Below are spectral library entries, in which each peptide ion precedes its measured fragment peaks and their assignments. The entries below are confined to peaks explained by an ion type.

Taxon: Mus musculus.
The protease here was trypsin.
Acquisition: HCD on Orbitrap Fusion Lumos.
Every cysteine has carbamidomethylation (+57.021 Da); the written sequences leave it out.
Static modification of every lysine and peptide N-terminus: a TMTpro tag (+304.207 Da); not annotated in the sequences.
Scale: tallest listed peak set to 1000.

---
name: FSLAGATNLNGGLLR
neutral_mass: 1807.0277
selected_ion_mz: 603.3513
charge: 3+
msms:
  1086.607: 135  # y(11) M+1
  1085.606: 118  # y(11)
  1068.585: 125  # y(11)-NH3
  1067.592: 91  # y(11)-H2O
  957.547: 303  # y(9)
  940.522: 119  # y(9)-NH3
  856.503: 431  # y(8)
  851.496: 329  # b(6)
  839.476: 151  # y(8)-NH3
  823.498: 55  # a(6)
  780.459: 750  # b(5)
  742.459: 448  # y(7)
  725.432: 82  # y(7)-NH3
  723.438: 543  # b(4)
  652.400: 1000  # b(3)
  634.389: 164  # b(3)-H2O
  629.374: 894  # y(6)
  624.406: 160  # a(3)
  612.347: 192  # y(6)-NH3
  539.316: 698  # b(2)
  521.306: 242  # b(2)-H2O
  515.331: 533  # y(5)
  458.308: 81  # y(4)
  452.284: 304  # b(1)
  424.287: 55  # a(1)
  342.177: 84  # int(NLN)
  305.215: 216  # tag ion
  288.203: 98  # y(2)
  271.177: 87  # y(2)-NH3
  229.093: 62  # int(NGG)
  228.135: 96  # int(NL)
  216.098: 138  # int(TN)
  200.139: 88  # int(NL-CO)
  175.119: 348  # y(1)
  120.081: 124  # imm(F)
Certainty: 0.99

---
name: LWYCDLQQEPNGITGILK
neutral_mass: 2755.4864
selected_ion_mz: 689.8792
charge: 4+
msms:
  1540.735: 114  # b(9)
  1155.582: 211  # b(6)
  1042.502: 631  # b(5)
  927.474: 98  # b(4)
  835.559: 195  # y(5)
  767.437: 395  # b(3)
  734.511: 199  # y(4)
  604.378: 500  # b(2)
  564.404: 878  # y(2)
  451.321: 1000  # y(1)
  418.299: 403  # b(1)
  390.302: 107  # a(1)
  305.215: 100  # tag ion
  269.125: 186  # int(PNG)
  136.076: 174  # imm(Y)
Certainty: 0.99

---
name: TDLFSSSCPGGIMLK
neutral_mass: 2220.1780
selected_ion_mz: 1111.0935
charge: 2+
msms:
  1202.561: 217  # b(8)
  1179.647: 215  # y(8)
  1174.580: 168  # a(8)
  1019.629: 1000  # y(7)
  922.571: 185  # y(6)
  868.474: 222  # b(5)
  781.444: 410  # b(4)
  695.445: 497  # y(3)
  634.374: 425  # b(3)
  564.404: 411  # y(2)
  521.289: 758  # b(2)
  451.321: 995  # y(1)
  406.263: 228  # b(1)
  305.214: 214  # tag ion
Certainty: 0.99

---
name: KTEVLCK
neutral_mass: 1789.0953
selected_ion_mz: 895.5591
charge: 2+
msms:
  1179.765: 668  # b(5)
  1066.681: 851  # b(4)
  1053.594: 411  # y(6)
  1038.685: 292  # a(4)
  967.609: 920  # b(3)
  939.611: 162  # a(3)
  886.553: 165  # precursor-H2O^2
  823.504: 254  # y(4)
  737.521: 1000  # b(1)
  724.438: 439  # y(3)
  611.353: 683  # y(2)
  451.322: 636  # y(1)
  305.215: 585  # tag ion
Certainty: 0.99

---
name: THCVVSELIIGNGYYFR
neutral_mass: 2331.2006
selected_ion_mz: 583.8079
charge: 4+
msms:
  989.485: 257  # y(8)
  972.463: 170  # y(8)-NH3
  876.402: 747  # y(7)
  859.375: 525  # y(7)-NH3
  819.379: 254  # y(6)
  705.337: 332  # y(5)
  672.371: 400  # b(9)^2
  648.313: 173  # y(4)
  615.829: 1000  # b(8)^2
  559.286: 719  # b(7)^2
  485.252: 686  # y(3)
  468.226: 87  # y(3)-NH3
  322.188: 201  # y(2)
  305.215: 161  # tag ion
  305.161: 110  # y(2)-NH3
  175.119: 240  # y(1)
  136.076: 502  # imm(Y)
  120.081: 249  # imm(F)
  110.072: 253  # imm(H)
Certainty: 0.99